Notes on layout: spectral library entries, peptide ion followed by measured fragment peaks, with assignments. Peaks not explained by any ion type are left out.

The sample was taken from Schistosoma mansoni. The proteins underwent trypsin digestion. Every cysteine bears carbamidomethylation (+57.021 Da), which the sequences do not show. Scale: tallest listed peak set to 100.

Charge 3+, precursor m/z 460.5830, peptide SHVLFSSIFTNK
- 110.0717 | 14 [immonium H]
- 120.0809 | 100 [immonium F]
- 129.1022 | 44 [y1-H2O]
- 130.0866 | 9 [y1-NH3]
- 147.1128 | 19 [y1]
- 173.1285 | 15 [int. SI-CO]
- 185.1651 | 3 [int. VL-CO]
- 197.1041 | 3 [a2]
- 201.1234 | 2 [int. SI]
- 207.0876 | 3 [b2-H2O]
- 207.1128 | 3 [int. FS-CO]
- 213.1601 | 2 [int. VL]
- 216.0978 | 4 [int. TN]
- 221.1286 | 3 [int. FT-CO]
- 225.0984 | 43 [b2]
- 231.1129 | 4 [int. FT-H2O]
- 235.1078 | 3 [int. FS]
- 243.1453 | 2 [y2-H2O]
- 244.1292 | 10 [y2-NH3]
- 249.1238 | 7 [int. FT]
- 261.1561 | 27 [y2]
- 306.1564 | 3 [b3-H2O]
- 324.1670 | 64 [b3]
- 362.2036 | 23 [y3]
- 409.2565 | 2 [a4]
- 437.2504 | 42 [b4]
- 491.2601 | 14 [y4-H2O]
- 509.2722 | 64 [y4]
- 556.3256 | 6 [a5]
- 566.3098 | 2 [b5-H2O]
- 584.3201 | 16 [b5]
- 622.3568 | 7 [y5]
- 653.3389 | 3 [b6-H2O]
- 709.3900 | 4 [y6]
- 740.3741 | 5 [b7-H2O]
Est. probability: 99%

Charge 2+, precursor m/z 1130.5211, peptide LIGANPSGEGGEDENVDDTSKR
- 171.1132 | 1 [int. IG]
- 175.1190 | 12 [y1]
- 185.0920 | 1 [int. PS]
- 199.1805 | 13 [a2]
- 212.1032 | 3 [int. NP]
- 227.1751 | 5 [b2]
- 242.1502 | 2 [int. IGA]
- 243.1088 | 8 [int. GAN]
- 284.1966 | 9 [b3]
- 303.2147 | 2 [y2]
- 327.2394 | 3 [a4]
- 355.2340 | 2 [b4]
- 356.1931 | 7 [int. IGAN]
- 371.1561 | 4 [int. PSGE]
- 390.2461 | 3 [y3]
- 441.2815 | 2 [a5]
- 452.2516 | 4 [b5-NH3]
- 469.2769 | 7 [b5]
- 491.2939 | 25 [y4]
- 606.3204 | 20 [y5]
- 721.3463 | 14 [y6]
- 820.4136 | 6 [y7]
- 839.4274 | 3 [b9]
- 847.8605 | 1 [y16++]
- 934.4547 | 10 [y8]
- 1045.4871 | 1 [y9-H2O]
- 1063.5021 | 22 [y9]
- 1178.5276 | 15 [y10]
- 1307.5676 | 4 [y11]
- 1364.5933 | 8 [y12]
- 1403.5966 | 1 [y13-H2O]
- 1421.6133 | 42 [y13]
- 1550.6469 | 10 [y14]
- 1607.6755 | 23 [y15]
- 1694.7064 | 17 [y16]
- 1773.7416 | 8 [y17-H2O]
- 1791.7600 | 100 [y17]
- 1905.7896 | 7 [y18]
- 2033.8533 | 3 [y20]
- 2260.0386 | 13 [precursor]
Est. probability: 99%

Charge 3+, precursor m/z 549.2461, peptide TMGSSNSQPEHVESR
- 175.1192 | 4 [y1]
- 202.0822 | 2 [int. SN]
- 205.1005 | 21 [a2]
- 233.0958 | 4 [b2]
- 262.1517 | 10 [y2]
- 271.1038 | 2 [int. SSN-H2O]
- 289.1146 | 2 [int. SSN]
- 391.1934 | 2 [y3]
- 490.2622 | 4 [y4]
- 627.3199 | 8 [y5]
- 853.4142 | 100 [y7]
- 963.4617 | 3 [y8-H2O]
- 1068.5096 | 10 [y9]
Est. probability: 99%

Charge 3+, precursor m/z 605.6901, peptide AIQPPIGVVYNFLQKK
- 129.1026 | 56 [y1-H2O]
- 130.0867 | 8 [y1-NH3]
- 136.0759 | 38 [immonium Y]
- 147.1129 | 12 [y1]
- 157.1337 | 100 [a2]
- 183.1495 | 44 [int. PI-CO]
- 185.1287 | 31 [b2]
- 211.1439 | 13 [int. PI]
- 242.1501 | 13 [int. IQ]
- 268.1658 | 16 [int. PIG]
- 275.2081 | 19 [y2]
- 278.1136 | 6 [int. YN]
- 308.1982 | 9 [int. PPI]
- 313.1869 | 13 [b3]
- 365.2200 | 5 [int. PPIG]
- 367.2339 | 16 [int. PIGV]
- 385.2568 | 8 [y3-H2O]
- 386.2402 | 7 [y3-NH3]
- 403.2665 | 12 [y3]
- 464.2874 | 18 [int. PPIGV]
- 476.2523 | 9 [int. VVYN]
- 516.3521 | 11 [y4]
- 563.3569 | 9 [int. PPIGVV]
- 663.4205 | 19 [y5]
- 743.4205 | 7 [y13-NH3++]
- 760.4305 | 11 [y6-NH3]
- 777.4645 | 32 [y6]
- 857.5214 | 6 [b9-H2O]
- 940.5269 | 62 [y7]
- 1039.5938 | 55 [y8]
- 1138.6554 | 6 [y9]
- 1195.6785 | 68 [y10]
- 1308.7649 | 16 [y11]
- 1405.8147 | 35 [y12]
- 1502.8729 | 66 [y13]
Est. probability: 99%